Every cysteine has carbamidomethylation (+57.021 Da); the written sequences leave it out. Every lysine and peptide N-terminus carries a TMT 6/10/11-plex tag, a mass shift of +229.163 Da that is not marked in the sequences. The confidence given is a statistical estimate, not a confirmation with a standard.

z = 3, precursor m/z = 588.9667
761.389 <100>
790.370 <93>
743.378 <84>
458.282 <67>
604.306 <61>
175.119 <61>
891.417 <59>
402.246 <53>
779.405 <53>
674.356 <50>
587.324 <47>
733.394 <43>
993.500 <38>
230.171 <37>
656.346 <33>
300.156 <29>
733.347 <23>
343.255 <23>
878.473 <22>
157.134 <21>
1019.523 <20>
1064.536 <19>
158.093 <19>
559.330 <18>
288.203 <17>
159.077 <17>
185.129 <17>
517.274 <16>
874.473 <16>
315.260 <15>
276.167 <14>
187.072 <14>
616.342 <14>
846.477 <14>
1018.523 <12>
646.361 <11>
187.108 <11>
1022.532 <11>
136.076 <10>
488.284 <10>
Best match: IDESSLTGESDQVR, 0.99
Mods: only the fixed ones; Chemical formula: C69[13C]4H122N19[15N]O30; Monoisotopic mass: 1763.8740 Da; Explained intensity: 75%; Bonds covered: 12 of 13; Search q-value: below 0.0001; Organism: Mus musculus; Observed mass: 1763.878 Da; Stretches of unproven order: Q12-V13
Fragment annotation:
m/z 158.09: y1-NH3
m/z 159.08: internal-TG
m/z 175.12: y1
m/z 187.07: internal-GE
m/z 230.17: tag ion
m/z 315.26: a1
m/z 343.26: b1
m/z 402.25: y3
m/z 458.28: b2
m/z 517.27: y4
m/z 559.33: a3
m/z 587.32: b3
m/z 604.31: y5
m/z 646.36: a4
m/z 656.35: b4-H2O
m/z 674.36: b4
m/z 733.35: y6
m/z 733.39: a5
m/z 743.38: b5-H2O
m/z 761.39: b5
m/z 790.37: y7
m/z 846.48: a6
m/z 874.47: b6
m/z 891.42: y8

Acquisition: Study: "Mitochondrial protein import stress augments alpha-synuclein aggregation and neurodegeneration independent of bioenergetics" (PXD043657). The sample comes from Mus musculus. Recorded for this sample: material: spinal cord, Triton X-100 insoluble fraction; extract: 0.5% Triton X-100 insoluble fraction. Protein digestion was performed with trypsin. MS used: Orbitrap Fusion Lumos.